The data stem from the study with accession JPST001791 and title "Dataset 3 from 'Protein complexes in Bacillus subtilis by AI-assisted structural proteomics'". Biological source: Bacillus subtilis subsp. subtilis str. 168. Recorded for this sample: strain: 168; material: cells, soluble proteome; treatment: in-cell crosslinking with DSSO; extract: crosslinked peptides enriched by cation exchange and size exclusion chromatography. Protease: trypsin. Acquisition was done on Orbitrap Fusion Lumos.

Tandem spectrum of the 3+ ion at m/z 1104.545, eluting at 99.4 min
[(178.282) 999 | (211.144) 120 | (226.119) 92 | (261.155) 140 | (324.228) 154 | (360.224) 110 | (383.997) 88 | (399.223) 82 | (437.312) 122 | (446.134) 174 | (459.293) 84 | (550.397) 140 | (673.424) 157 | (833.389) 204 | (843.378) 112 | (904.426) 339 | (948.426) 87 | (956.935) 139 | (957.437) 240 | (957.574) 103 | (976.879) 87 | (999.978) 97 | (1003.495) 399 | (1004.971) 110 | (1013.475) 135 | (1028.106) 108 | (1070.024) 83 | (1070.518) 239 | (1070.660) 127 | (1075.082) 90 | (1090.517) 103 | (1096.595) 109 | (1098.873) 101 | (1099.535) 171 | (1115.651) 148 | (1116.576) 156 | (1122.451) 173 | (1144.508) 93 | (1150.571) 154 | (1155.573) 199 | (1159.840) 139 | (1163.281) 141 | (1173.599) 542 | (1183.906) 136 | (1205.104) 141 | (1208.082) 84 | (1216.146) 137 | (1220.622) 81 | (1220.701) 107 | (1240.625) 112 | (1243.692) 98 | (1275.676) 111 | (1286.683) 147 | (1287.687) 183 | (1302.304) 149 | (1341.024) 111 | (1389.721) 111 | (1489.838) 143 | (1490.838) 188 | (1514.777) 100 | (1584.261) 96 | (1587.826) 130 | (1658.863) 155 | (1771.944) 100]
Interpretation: NGDTM[Oxidation]DIDEIVQHLSIDLLGIVADDDEVIK [0.90]
Chemical formula: C141H231N35O54S
Intensity explained: 31%
Protein match: Septum site-determining protein MinD (minD, Q01464)
Organism: Bacillus subtilis
Measured neutral mass: 3310.613 Da
Order not fixed by the main ion series: N1-I10, V11-D17, D24-K30
Peak assignments: 1173.60 y11 | 1003.50 y9 | 904.43 y8 | 957.44 b17 2+ isotope | 833.39 y7 | 1287.69 y12 isotope | 1116.58 y10 | 1286.68 y12 | 956.94 b17 2+ | 1013.48 b18 2+ | 1004.97 b18-NH3 2+ | 1096.60 y20 2+ | 1098.87 p-NH3 3+ | 948.43 b17-NH3 2+ | 1070.02 b19 2+ | 399.22 internal DLLG